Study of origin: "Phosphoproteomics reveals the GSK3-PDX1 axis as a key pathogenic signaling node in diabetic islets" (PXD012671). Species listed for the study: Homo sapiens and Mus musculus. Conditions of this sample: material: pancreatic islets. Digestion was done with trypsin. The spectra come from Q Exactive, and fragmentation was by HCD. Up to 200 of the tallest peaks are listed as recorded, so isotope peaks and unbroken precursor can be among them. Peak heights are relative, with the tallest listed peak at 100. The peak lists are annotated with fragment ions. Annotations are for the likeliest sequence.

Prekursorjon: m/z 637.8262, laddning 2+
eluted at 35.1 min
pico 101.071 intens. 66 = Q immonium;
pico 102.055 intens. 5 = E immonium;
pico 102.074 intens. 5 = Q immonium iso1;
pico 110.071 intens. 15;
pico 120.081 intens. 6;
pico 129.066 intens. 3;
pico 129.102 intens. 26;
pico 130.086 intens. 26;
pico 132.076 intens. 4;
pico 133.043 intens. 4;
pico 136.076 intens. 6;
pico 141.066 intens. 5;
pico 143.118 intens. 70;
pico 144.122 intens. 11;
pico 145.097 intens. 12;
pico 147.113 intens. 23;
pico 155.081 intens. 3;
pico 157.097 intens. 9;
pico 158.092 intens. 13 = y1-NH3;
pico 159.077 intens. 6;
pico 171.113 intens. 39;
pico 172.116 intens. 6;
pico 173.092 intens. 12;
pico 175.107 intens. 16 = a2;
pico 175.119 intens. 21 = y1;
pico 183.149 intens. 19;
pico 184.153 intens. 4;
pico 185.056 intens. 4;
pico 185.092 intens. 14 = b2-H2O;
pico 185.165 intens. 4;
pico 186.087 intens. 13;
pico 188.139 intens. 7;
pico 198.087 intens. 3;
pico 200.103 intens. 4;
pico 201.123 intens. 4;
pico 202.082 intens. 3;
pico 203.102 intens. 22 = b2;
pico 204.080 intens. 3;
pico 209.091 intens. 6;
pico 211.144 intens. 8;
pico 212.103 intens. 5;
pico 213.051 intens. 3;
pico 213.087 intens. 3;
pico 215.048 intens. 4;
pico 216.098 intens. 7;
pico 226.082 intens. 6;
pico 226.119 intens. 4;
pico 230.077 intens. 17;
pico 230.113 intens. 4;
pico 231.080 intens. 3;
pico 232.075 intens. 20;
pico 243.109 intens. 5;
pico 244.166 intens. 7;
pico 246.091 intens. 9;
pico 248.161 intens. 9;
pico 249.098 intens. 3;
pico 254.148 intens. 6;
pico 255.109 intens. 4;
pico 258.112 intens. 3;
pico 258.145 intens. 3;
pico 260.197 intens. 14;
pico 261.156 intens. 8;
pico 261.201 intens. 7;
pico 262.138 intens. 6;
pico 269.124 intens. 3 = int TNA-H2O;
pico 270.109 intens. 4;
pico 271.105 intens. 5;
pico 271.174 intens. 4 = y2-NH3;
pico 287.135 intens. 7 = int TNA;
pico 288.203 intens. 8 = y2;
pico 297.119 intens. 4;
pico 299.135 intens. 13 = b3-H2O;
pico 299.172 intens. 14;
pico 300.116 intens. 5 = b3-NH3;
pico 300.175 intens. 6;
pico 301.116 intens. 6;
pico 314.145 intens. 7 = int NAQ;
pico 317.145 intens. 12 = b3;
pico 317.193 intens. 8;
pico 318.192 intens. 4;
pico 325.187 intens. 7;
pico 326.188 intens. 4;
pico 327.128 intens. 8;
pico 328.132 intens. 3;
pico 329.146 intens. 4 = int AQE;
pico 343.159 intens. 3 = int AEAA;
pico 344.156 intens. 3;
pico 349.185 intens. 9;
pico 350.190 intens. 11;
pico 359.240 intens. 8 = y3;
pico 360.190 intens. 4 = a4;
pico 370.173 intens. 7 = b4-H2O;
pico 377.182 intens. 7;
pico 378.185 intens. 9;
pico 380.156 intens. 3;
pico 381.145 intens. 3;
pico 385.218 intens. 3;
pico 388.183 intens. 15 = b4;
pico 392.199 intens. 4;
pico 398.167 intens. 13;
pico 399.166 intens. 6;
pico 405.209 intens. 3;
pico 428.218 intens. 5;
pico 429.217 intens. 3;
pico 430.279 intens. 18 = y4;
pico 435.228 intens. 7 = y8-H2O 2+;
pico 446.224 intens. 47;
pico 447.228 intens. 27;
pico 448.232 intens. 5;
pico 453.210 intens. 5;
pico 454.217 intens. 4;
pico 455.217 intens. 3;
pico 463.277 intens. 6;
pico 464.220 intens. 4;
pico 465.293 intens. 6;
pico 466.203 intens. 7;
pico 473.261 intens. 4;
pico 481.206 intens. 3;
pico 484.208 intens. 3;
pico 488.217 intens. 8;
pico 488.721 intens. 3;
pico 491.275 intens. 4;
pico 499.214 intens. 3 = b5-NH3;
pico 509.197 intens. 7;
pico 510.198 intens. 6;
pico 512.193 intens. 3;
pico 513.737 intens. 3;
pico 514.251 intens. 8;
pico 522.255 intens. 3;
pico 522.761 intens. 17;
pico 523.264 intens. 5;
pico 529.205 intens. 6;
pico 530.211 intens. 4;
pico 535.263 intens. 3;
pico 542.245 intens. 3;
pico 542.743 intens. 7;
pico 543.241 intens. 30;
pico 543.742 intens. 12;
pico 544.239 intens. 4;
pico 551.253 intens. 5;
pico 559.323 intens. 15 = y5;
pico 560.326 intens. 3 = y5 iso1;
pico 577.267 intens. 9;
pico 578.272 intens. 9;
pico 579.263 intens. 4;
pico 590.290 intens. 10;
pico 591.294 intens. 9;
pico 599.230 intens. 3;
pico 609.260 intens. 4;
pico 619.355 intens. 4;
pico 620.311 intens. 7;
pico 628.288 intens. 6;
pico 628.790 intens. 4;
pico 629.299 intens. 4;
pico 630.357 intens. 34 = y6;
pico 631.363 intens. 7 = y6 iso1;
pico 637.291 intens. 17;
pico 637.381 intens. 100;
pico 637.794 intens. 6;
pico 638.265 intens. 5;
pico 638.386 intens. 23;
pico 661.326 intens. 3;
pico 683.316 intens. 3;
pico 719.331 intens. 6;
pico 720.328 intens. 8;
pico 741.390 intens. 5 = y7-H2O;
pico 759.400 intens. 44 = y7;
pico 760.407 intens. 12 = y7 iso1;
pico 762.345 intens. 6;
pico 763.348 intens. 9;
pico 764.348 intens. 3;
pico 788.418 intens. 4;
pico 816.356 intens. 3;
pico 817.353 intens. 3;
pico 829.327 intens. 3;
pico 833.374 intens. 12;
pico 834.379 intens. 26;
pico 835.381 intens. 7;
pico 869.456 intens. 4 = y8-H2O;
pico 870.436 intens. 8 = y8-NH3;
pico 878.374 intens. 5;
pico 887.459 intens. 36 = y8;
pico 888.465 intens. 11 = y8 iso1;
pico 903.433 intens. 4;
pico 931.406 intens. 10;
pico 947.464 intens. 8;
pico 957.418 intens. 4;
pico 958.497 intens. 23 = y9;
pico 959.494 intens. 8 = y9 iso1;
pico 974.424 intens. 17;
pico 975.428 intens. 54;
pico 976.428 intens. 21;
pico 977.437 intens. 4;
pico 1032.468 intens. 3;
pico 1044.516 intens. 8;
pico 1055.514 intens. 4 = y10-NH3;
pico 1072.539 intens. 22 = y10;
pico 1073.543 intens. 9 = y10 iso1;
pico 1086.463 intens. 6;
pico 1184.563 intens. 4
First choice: TTNAQEAEAAIR, probability 0.90
Formula: C51H87N17O21
Calculated monoisotopic mass: 1273.6262 Da
Precursor error: +9.1 ppm
Bonds covered: 10 of 11
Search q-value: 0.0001
Stretches of unproven order: none
Likely co-fragmented peptide: DNPLNEGTDAAR, charge 2, m/z 636.79; its peaks: 230.077 = b2, 317.193 = y3, 327.128 = b3, 590.290 = y6, 719.331 = y7, 833.374 = y8